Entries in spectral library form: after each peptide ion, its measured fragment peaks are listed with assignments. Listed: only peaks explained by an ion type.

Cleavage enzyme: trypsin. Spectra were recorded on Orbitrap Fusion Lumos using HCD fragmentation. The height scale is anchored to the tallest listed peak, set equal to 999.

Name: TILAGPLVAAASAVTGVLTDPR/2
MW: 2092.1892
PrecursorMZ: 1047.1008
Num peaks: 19
187.14 112 a2
215.14 170 b2
242.15 67 LAG internal
268.16 65 GPL internal
272.17 999 y2
310.21 60 b3-18
328.22 50 b3
355.24 94 ILAG internal
438.27 139 b5-18
535.33 66 b6-18
666.42 46 b7
757.42 79 y7
858.46 74 y8
957.54 66 y9
1115.60 136 y11
1116.61 143 y11 13C
1186.64 97 y12
1257.68 132 y13
1328.72 281 y14
Confidence: almost certain